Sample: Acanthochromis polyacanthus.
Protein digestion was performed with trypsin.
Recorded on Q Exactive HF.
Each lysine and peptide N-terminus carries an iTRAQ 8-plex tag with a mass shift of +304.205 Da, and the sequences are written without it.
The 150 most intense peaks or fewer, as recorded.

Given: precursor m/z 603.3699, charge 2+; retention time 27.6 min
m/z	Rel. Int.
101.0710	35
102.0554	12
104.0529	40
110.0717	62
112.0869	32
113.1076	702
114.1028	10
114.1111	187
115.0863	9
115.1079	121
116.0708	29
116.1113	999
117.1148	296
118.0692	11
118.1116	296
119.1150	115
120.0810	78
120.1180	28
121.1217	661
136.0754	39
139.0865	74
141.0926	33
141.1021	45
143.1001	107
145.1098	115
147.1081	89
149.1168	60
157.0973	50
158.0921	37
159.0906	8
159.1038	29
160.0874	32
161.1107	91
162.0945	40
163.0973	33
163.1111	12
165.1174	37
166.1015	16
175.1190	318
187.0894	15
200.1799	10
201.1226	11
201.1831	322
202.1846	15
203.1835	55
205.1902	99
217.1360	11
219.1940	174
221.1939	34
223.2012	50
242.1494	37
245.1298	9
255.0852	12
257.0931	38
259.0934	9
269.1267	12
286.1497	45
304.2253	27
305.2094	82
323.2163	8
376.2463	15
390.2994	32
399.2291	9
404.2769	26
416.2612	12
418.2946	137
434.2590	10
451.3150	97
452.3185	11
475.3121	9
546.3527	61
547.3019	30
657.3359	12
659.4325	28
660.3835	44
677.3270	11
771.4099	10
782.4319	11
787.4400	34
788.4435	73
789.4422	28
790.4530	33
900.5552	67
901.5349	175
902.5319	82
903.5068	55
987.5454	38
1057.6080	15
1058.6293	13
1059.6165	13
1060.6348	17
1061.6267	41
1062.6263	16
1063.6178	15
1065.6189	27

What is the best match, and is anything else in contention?
LQIMLQR [95%]

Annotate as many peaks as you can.
| m/z | ion |
|---|---|
| 175.1190 | y1 |
| 416.2612 | y3 |
| 547.3019 | y4 |
| 660.3835 | y5 |
| 788.4435 | y6 |
| 418.2946 | b1 |
| 546.3527 | b2 |
| 659.4325 | b3 |
| 158.0921 | y1-17 |
| 286.1497 | y2-17 |
| 399.2291 | y3-17 |
| 771.4099 | y6-17 |
| 390.2994 | a1 |
| 101.0710 | imm Q |
| 104.0529 | imm M |
| 112.0869 | imm R-17 |
| 305.2094 | intact tag |
| 113.1076 | tag reporter |
| 114.1028 | tag reporter |
| 114.1111 | tag reporter |
| 115.1079 | tag reporter |
| 116.1113 | tag reporter |
| 117.1148 | tag reporter |
| 118.1116 | tag reporter |
| 119.1150 | tag reporter |
| 120.1180 | tag reporter |
| 121.1217 | tag reporter |
| 789.4422 | y6 13C |

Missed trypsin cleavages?
No site was missed.